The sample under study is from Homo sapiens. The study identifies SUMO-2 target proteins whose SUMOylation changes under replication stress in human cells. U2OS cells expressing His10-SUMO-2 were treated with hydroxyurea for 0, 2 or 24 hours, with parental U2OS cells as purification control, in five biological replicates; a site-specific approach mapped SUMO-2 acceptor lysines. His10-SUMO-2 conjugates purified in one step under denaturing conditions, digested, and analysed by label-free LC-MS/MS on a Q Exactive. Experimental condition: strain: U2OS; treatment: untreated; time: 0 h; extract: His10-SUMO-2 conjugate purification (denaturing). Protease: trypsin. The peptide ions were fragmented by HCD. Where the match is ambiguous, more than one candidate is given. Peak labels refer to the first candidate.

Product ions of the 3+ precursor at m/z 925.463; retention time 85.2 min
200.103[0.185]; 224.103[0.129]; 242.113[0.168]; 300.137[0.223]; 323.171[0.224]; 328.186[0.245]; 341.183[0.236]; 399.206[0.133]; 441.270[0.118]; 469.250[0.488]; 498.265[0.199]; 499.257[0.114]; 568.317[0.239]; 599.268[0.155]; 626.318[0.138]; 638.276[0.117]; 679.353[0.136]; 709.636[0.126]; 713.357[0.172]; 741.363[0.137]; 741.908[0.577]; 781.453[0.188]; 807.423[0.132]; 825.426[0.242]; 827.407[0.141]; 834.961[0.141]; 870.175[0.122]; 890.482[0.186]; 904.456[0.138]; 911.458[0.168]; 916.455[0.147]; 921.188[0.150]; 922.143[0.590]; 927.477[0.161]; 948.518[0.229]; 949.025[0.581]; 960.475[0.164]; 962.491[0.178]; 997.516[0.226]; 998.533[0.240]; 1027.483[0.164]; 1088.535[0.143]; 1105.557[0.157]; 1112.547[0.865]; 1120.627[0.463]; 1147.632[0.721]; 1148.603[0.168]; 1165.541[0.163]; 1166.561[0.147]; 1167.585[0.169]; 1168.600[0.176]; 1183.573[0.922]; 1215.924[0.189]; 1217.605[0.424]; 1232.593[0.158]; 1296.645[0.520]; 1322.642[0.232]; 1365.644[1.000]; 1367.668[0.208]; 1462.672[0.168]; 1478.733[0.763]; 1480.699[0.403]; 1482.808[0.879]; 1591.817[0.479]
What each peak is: 224.103 b2-H2O+; 242.113 b2+; 323.171 b3-H2O+; 341.183 b3+; 469.250 y4+; 499.257 y9++; 568.317 y5+; 599.268 b5+; 679.353 y6-NH3+; 807.423 y7-H2O+; 825.426 y7+; 916.455 b16-NH3++; 997.516 y9+; 1112.547 y10+; 1166.561 y11-NH3+; 1183.573 y11+; 1217.605 y21++; 1296.645 y12+; 1365.644 b11+; 1478.733 b12+; 1591.817 b13+
Potential peptides:
  (+43.01)-PTVEELYRNYGILADATEQVGQHK (prob. 90%)
Mods: carbamylation on the N-terminus
Protein match: Apoptosis inhibitor 5 (API5, Q9BZZ5)
Measured neutral mass: 2773.367 Da
Order not shown by the fragments: P1-T2, L6-G11, A16-T17, E18-Q19, G21-K24